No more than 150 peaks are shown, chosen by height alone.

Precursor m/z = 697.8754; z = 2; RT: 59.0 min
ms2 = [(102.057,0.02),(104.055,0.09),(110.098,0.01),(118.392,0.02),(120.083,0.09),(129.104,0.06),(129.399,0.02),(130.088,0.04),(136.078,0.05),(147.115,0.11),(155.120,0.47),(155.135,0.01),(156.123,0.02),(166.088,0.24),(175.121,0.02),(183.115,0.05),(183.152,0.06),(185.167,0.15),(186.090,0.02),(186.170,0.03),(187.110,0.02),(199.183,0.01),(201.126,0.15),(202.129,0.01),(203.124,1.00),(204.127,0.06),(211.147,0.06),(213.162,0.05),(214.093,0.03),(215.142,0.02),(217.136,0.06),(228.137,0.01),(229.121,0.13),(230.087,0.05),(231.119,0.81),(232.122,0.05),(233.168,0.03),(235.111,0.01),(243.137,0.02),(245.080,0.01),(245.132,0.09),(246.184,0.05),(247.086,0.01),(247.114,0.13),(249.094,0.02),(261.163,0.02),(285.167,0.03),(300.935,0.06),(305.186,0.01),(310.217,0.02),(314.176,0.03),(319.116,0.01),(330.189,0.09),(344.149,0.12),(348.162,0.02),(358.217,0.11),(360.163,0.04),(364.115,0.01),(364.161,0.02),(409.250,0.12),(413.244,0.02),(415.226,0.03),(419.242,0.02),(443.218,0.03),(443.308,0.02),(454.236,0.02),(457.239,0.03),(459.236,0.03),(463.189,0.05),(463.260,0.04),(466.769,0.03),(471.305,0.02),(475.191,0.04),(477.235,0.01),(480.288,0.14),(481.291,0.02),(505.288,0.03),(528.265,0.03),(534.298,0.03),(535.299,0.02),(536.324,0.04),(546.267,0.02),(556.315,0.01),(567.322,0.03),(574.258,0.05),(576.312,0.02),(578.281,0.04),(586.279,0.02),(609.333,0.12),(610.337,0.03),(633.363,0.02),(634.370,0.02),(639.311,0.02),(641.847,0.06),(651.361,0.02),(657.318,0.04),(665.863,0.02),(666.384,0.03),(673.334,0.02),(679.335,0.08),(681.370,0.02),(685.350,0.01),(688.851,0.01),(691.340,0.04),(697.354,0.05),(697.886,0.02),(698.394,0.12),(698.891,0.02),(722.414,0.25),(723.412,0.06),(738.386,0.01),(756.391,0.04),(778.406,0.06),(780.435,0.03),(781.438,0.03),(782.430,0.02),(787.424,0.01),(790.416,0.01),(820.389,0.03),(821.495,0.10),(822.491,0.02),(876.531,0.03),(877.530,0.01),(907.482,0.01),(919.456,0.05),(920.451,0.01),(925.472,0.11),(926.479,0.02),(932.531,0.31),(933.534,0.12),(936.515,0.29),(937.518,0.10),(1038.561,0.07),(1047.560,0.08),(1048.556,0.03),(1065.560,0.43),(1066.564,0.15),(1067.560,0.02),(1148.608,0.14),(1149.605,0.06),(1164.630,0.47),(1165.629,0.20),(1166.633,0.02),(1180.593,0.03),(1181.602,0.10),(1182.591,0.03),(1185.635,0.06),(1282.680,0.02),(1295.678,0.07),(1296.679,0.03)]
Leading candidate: VMVEDVLEAYVK
Conf.: very strong, 99%
Alternatives: none found
Modifications: none
Elemental formula: C63H103N13O20S
Error: +14.3 ppm
Matched intensity: 57%
Protein: Phosphate-specific transport system accessory protein PhoU (phoU, A0AAW9K502)
Protein's organism: Carnobacterium maltaromaticum
Neutral mass: 1393.736 Da
Order taken from the database: none
Ions assigned:
immonium E	102.057
immonium M	104.055
y1-H2O	129.104
y1-NH3	130.088
immonium Y	136.078
y1	147.115
int(VL-CO)	185.167
int(VL-CO) isotope	186.170
int(VE-CO)	201.126
int(VE-CO) isotope	202.129
a2	203.124
a2 isotope	204.127
int(VL)	213.162
int(LE-CO)	215.142
int(VE)	229.121
b2	231.119
b2 isotope	232.122
int(AY)	235.111
int(LE)	243.137
int(ED)	245.080
y2	246.184
int(LEA)	314.176
b3	330.189
int(VED)	344.149
int(MVE)	360.163
y3	409.250
int(VLEA)	413.244
int(VEDV)	443.218
b4	459.236
y4-NH3	463.260
int(MVED)	475.191
y4	480.288
y4 isotope	481.291
a5	546.267
b5	574.258
y5	609.333
y5 isotope	610.337
b6	673.334
y6	722.414
y6 isotope	723.412
y7	821.495
y8	936.515
y8 isotope	937.518
y9	1065.560
y9 isotope	1066.564
y9 2nd isotope	1067.560
y10	1164.630
y10 isotope	1165.629
y10 2nd isotope	1166.633
y11	1295.678
y11 isotope	1296.679
Apparently also in the isolation window: VM(+15.99)TDPIADFLTR (2+), giving y1 175.121, b2 247.114, b3 348.162, b4 463.189, y4 536.324, y8 932.531, y9 1047.560, y10 1148.608

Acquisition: Sample conditions: material: bacterial cells; medium: meat simulation medium; time: exponential growth phase. Enzyme used for proteolysis: trypsin. Spectra from Q Exactive HF-X, fragmentation method HCD.